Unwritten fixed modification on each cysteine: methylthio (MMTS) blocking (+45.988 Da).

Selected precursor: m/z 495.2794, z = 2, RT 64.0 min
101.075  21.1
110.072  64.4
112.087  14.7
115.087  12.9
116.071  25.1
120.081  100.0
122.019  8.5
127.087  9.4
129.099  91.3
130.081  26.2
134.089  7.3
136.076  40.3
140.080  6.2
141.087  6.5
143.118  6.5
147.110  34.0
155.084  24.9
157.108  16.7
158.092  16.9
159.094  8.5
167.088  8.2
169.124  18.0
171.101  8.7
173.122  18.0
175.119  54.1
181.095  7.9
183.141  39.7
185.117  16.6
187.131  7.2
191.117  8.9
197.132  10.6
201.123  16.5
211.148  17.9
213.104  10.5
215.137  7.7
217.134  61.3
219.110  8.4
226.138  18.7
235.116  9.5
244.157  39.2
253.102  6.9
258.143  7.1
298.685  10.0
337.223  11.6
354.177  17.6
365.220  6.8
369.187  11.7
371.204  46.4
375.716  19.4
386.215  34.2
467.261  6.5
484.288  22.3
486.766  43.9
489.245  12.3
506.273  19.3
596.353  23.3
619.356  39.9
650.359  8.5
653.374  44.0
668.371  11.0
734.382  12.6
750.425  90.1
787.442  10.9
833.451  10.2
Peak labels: R-NH3 immonium (112.087), F immonium (120.081), y1-H2O (157.108), y1-NH3 (158.092), y1 (175.119), b3-NH3 (354.177), b3 (371.204), b4-NH3 (467.261), b4 (484.288), precursor-NH3²⁺ (486.766), y4-NH3 (489.245), y4 (506.273), y5 (619.356), b6-H2O (650.359), b6 (668.371), y6 (734.382), y7 (833.451)
First choice: RVDIPSFR, probability 0.99
Molecular formula: C44H72N14O12
Theoretical neutral mass: 988.5454 Da
Precursor error: -1.2 ppm
Cleavages seen: 6 of 7
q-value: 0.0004
Taxon: Campylobacter jejuni
Neutral mass: 988.544 Da

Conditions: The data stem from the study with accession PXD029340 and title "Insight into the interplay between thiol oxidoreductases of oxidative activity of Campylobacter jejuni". Organism(s): Campylobacter jejuni subsp. jejuni 81116. The sample: strain: 81116; genome: CP000814; material: cells; extract: periplasmic proteins (osmotic shock, TCA precipitation); medium: BHI with 5% fetal bovine serum; time: 16-18 h; setting: microaerobic, 37 °C. The proteins had been digested by trypsin. MS instrument: Q Exactive.